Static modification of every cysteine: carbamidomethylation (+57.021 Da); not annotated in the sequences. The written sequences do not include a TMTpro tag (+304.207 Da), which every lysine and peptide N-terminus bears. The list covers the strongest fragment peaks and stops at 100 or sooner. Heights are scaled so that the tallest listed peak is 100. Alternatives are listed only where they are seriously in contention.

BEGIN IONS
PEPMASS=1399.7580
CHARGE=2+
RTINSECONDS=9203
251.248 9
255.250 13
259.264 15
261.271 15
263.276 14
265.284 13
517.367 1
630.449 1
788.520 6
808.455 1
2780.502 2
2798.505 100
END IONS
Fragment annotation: 808.455 -> y4, 517.367 -> b2 +VI, 630.449 -> b3 +I, 788.520 -> b5 +SA, 2798.505 -> prec
Candidate sequences:
- VIISAPSADAPMFVMGVNQDK (toss-up)
Observed mass: 2797.501 Da

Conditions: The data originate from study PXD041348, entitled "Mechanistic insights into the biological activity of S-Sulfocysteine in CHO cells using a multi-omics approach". The analysed material came from Cricetulus griseus. Sample conditions: run type: fraction series; strain: CHO-K1 GS; material: cells; extract: tryptic peptides, high pH reversed-phase fraction; fraction: fraction 4. Peptides were generated by digestion with trypsin. Tandem mass spectra were obtained on timsTOF Pro.